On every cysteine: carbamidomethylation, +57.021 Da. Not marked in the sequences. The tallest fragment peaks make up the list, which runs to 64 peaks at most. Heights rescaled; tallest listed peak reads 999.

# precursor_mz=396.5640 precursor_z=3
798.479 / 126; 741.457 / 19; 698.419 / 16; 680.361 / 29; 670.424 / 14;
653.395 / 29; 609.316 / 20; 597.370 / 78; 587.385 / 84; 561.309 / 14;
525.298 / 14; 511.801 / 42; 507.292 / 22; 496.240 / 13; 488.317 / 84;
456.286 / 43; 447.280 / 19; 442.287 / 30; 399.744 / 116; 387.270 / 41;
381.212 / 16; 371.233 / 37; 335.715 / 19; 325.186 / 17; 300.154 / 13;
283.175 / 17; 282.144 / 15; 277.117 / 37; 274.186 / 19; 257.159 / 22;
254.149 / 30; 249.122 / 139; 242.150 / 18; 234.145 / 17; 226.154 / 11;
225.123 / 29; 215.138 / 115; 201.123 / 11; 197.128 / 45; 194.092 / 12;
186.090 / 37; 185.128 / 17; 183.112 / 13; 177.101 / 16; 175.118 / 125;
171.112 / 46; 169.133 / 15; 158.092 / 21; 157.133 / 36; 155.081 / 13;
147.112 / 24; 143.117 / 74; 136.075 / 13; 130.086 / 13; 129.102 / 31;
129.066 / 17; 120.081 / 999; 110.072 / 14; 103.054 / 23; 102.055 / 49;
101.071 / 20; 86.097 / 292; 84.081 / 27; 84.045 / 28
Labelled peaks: -
Proposed peptide: no peptide assigned

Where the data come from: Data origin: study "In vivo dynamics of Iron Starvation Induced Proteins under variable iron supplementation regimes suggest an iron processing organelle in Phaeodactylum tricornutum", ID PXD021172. The sample derives from Phaeodactylum tricornutum. Recorded for this sample: material: cells. Enzyme used for proteolysis: trypsin. Note that the instrument was Q Exactive Plus.